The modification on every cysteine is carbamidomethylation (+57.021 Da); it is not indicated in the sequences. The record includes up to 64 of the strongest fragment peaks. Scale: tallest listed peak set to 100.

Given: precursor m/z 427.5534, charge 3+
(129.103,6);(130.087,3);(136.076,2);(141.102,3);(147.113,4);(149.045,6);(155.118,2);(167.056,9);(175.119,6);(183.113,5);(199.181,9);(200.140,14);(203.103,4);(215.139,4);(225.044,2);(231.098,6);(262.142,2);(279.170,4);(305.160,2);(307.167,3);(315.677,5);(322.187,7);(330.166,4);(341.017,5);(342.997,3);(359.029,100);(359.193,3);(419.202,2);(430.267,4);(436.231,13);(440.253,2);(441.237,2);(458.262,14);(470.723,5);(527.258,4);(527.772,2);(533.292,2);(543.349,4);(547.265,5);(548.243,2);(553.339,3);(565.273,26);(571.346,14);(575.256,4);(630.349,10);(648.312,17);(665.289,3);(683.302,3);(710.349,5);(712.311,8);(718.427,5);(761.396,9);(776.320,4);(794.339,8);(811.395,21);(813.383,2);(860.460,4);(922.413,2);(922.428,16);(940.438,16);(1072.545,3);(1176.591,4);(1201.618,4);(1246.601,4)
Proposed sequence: NLIETYREDK
How sure: almost certain
Molecular formula: C55H89N15O20; Precursor mass error: -1.9 ppm; Explained intensity: 20%; Bonds covered: 5 of 9; Protein: Alkaline phosphatase (LOC113503650, A0A7E5WL55); Species: Trichoplusia ni
Annotated peaks: y1 at 147.113; y2 at 262.142; y5 at 710.349; y6 at 811.395; y7 at 940.438; y7++ at 470.723; y1-H2O at 129.103; y1-NH3 at 130.087; y7-H2O at 922.428; a2 at 200.140; imm(Y) at 136.076

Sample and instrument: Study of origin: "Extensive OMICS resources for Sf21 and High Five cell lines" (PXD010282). Species listed for the study: Spodoptera frugiperda and Trichoplusia ni. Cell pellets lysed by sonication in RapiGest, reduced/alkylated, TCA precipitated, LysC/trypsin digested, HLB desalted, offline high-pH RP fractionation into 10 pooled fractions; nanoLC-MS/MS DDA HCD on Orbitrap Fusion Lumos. The sample: strain: High Five; material: cells; extract: tryptic peptides, high pH reversed-phase prefractionated; method: MaxQuant Andromeda peak list, HCD FTMS. Cleaved with trypsin. The software merged each recognised isotope cluster into one peak at charge 1.